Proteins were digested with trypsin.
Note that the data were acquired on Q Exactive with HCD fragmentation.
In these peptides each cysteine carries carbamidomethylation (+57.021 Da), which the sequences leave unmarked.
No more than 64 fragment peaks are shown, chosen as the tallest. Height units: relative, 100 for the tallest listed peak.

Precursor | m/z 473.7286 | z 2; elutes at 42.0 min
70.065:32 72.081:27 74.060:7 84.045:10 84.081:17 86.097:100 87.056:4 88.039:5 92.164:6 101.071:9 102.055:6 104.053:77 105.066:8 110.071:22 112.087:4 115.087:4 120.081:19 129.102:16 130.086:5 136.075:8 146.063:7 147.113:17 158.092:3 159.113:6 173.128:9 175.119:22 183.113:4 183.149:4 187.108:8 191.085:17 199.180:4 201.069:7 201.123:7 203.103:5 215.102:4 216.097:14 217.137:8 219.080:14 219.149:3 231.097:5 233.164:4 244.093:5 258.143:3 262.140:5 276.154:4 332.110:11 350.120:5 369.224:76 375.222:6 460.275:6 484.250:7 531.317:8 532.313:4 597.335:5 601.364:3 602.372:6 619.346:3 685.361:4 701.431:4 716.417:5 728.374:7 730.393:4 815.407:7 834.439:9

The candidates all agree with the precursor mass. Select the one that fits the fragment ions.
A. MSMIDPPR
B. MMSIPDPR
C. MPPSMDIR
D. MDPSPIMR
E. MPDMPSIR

MSMIDPPR, option A. Matched b and y ions stand at 8 for A, 5 for B, 2 for C, 2 for D and 2 for E.

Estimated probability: 99%
Peak identities:
175.12: y1+
369.22: y3+
484.25: y4+
597.34: y5+
728.37: y6+
815.41: y7+
219.08: b2+
350.12: b3+
158.09: y1-NH3+
201.07: b2-H2O+
332.11: b3-H2O+
191.09: a2+
70.07: immonium P
86.10: immonium L/I
88.04: immonium D
104.05: immonium M
112.09: immonium R-NH3